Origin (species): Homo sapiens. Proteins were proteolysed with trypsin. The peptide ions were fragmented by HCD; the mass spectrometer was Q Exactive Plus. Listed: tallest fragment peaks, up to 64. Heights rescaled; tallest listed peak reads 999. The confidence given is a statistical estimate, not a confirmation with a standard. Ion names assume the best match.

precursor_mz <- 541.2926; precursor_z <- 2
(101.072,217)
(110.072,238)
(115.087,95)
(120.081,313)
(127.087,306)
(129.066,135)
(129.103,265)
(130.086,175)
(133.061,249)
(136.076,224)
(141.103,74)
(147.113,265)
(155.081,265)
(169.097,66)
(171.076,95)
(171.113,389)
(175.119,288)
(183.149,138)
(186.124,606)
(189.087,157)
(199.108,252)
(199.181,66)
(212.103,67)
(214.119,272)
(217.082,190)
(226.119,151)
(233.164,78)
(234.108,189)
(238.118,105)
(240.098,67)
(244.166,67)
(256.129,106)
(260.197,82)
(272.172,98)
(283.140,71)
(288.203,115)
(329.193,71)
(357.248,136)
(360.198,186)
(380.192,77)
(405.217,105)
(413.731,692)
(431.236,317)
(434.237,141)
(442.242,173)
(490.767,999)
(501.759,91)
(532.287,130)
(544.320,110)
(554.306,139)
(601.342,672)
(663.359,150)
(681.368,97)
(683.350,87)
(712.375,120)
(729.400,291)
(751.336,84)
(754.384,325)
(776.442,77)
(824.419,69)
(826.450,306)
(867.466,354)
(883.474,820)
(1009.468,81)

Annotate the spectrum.
175.119 = y1, 360.198 = y3, 431.236 = y4, 544.320 = y5, 601.342 = y6, 729.400 = y7, 826.450 = y8, 413.731 = y8^2+, 883.474 = y9, 442.242 = y9^2+, 490.767 = y10^2+, 199.108 = b2, 256.129 = b3, 712.375 = y7-NH3, 405.217 = y8-NH3^2+, 238.118 = b3-H2O, 171.113 = a2, 532.287 = precursor-H2O^2+, 127.087 = internal-PG-CO, 129.066 = internal-AG, 155.081 = internal-PG, 226.119 = internal-PQ, 283.140 = internal-GPQ, 380.192 = internal-PGPQ, 101.072 = Imm-Q

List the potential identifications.
TPGPQGIAGQR
Est. probability: 99%

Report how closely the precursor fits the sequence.
That is an error of +2.8 ppm, since the calculated m/z is 541.2911.